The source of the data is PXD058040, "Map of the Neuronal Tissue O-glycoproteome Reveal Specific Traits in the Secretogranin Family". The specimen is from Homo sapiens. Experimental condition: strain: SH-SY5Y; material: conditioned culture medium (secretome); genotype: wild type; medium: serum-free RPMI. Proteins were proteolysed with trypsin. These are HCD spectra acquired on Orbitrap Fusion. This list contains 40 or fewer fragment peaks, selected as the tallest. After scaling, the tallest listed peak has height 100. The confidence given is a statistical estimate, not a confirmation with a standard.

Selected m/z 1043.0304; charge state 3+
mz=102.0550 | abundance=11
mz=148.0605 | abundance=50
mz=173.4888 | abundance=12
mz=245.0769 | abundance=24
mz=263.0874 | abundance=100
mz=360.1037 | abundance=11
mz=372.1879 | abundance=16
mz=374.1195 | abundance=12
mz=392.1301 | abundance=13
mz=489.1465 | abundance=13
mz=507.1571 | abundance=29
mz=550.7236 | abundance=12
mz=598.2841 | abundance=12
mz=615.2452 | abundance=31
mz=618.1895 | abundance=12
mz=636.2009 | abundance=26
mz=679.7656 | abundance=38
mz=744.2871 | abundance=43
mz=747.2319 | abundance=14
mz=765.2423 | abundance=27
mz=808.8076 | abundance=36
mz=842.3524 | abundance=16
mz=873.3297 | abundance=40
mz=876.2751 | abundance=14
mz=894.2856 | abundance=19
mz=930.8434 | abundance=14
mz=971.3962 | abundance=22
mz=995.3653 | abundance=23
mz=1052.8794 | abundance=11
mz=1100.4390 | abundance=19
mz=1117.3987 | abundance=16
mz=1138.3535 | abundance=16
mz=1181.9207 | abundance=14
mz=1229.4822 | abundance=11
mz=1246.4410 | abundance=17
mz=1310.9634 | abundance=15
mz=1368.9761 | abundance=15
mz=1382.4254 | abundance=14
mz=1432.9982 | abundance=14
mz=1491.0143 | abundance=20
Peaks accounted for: 263.0874 y2; 148.0605 y1; 744.2871 b12^2; 873.3297 b14^2; 679.7656 b11^2; 808.8076 b13^2; 615.2452 b10^2; 507.1571 y4; 765.2423 y6; 636.2009 y5; 245.0769 y2-H2O; 995.3653 b16^2; 971.3962 b8; 894.2856 y7; 1100.4390 b9; 1246.4410 b20^2; 372.1879 b3; 842.3524 b7; 1117.3987 b18^2; 1138.3535 y9; 1310.9634 b21^2; 930.8434 b15^2; 1432.9982 b23^2; 1382.4254 y11; 1181.9207 b19^2; 876.2751 y7-H2O; 747.2319 y6-H2O; 392.1301 y3; 489.1465 y4-H2O; 618.1895 y5-H2O; 598.2841 b5; 550.7236 b9^2; 374.1195 y3-H2O; 1229.4822 b10; 1052.8794 b17^2; 360.1037 int. DED; 102.0550 Imm-E
Proposed peptide: KNEPEDEEEEEEEEDEDEEEEDEDE - 0.99
Mods: none
Calculated monoisotopic mass: 3126.0600 Da
Error: +3.0 ppm
Backbone bonds with an ion: 20 of 24
Order not shown by the fragments: K1-E3, P4-E5, D6-E7